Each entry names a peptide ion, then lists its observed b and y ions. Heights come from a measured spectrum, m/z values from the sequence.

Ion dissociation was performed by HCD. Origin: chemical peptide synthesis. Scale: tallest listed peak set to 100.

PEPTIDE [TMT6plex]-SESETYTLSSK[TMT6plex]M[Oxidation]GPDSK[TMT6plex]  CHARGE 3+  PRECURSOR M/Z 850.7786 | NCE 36
317.202 15 b1
376.276 35 y1
446.245 23 b2
463.308 100 y2
533.277 8 b3
662.319 27 b4
675.387 23 y4
705.887 8 y9++
732.409 50 y5
763.367 23 b5
812.953 4 y11++
836.446 46 b11++
879.444 8 y6
909.963 4 b12++
926.430 23 b6
1027.478 19 b7
1044.514 15 b15++
1140.562 15 b8
1227.594 12 b9

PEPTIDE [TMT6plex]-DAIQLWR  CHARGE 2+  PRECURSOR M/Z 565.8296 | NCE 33
175.119 100 y1
345.197 39 b1
361.198 9 y2
416.234 16 b2
474.282 5 y3
529.318 24 b3
602.341 5 y4
657.377 36 b4
715.425 4 y5
770.461 34 b5
786.462 19 y6
956.540 7 b6

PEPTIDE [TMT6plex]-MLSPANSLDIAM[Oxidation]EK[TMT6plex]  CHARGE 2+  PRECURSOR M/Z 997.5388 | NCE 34
361.211 70 b1
376.276 56 y1
474.295 72 b2
505.318 23 y2
561.327 100 b3
652.354 9 y3
717.379 5 y11++
723.391 11 y4
729.417 14 b5
760.895 2 y12++
836.475 15 y5
843.460 13 b6
930.492 12 b7
951.502 8 y6
1043.576 7 b8
1064.586 3 y7
1151.618 3 y8
1158.603 29 b9
1265.661 2 y9
1271.687 8 b10
1342.724 8 b11
1433.751 9 y11
1520.783 5 y12

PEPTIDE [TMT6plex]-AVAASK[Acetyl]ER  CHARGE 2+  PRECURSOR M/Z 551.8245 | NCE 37
175.119 100 y1
301.207 62 b1
400.276 50 b2
471.313 22 b3
542.350 43 b4
629.382 32 b5
703.373 40 y6
799.488 23 b6
802.442 66 y7
928.530 37 b7

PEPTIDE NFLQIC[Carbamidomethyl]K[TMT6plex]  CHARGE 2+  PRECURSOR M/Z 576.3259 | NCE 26
262.119 36 b2
375.203 51 b3
376.276 27 y1
445.770 24 y5++
503.261 10 b4
536.306 100 y2
649.390 87 y3
777.449 80 y4
890.533 26 y5

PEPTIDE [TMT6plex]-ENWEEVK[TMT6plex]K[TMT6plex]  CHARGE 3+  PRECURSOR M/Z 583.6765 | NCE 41
359.213 60 b1
367.270 8 y2++
376.276 100 y1
416.805 36 y3++
473.256 57 b2
481.326 29 y4++
545.847 18 y5++
638.887 27 y6++
659.335 42 b3
687.377 26 b7++
695.908 36 y7++
733.534 27 y2
788.378 52 b4
832.602 11 y3
917.420 89 b5
961.645 16 y4
1016.489 38 b6
1090.687 20 y5

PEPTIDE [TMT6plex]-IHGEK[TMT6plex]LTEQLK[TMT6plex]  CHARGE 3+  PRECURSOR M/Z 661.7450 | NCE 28
343.254 66 b1
376.276 43 y1
480.313 26 b2
489.360 24 y2
512.321 23 b5++
537.335 7 b3
568.863 15 b6++
617.418 27 y3
619.387 11 b7++
659.429 19 y7++
666.377 16 b4
683.908 26 b8++
723.950 7 y8++
746.461 23 y4
747.938 32 b9++
752.461 59 y9++
804.480 19 b10++
820.990 100 y10++
847.509 35 y5
960.593 19 y6
1023.635 3 b5
1317.851 2 y7
1503.915 4 y9

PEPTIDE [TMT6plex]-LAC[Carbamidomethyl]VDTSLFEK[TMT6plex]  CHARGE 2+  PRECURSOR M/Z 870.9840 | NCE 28
343.254 73 b1
376.276 68 y1
414.291 49 b2
505.318 29 y2
574.322 33 b3
652.387 32 y3
673.390 29 b4
765.471 14 y4
788.417 100 b5
852.503 20 y5
889.465 18 b6
953.551 77 y6
976.497 15 b7
1068.578 29 y7
1089.581 15 b8
1167.646 14 y8
1236.650 13 b9
1327.677 24 y9
1365.692 20 b10
1398.714 29 y10

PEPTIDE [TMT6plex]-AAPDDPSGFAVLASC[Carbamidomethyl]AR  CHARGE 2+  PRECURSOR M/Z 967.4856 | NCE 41
175.119 41 y1
246.156 7 y2
301.207 100 b1
372.244 53 b2
406.187 4 y3
493.219 5 y4
564.256 9 y5
584.324 25 b4
677.340 10 y6
699.351 49 b5
776.408 5 y7
847.445 8 y8
883.436 3 b7
940.457 13 b8
994.514 4 y9
1051.535 6 y10
1087.526 2 b9
1138.567 6 y11
1158.563 5 b10
1235.620 100 y12
1350.647 7 y13
1465.674 2 y14
1562.727 5 y15

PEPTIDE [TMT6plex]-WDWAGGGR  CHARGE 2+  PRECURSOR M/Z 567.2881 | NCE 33
175.119 31 y1
232.140 3 y2
289.162 4 y3
346.183 11 y4
416.250 18 b1
417.220 10 y5
531.276 98 b2
603.300 100 y6
717.356 14 b3
718.327 20 y7
788.393 15 b4
845.414 8 b5
902.436 8 b6
959.457 9 b7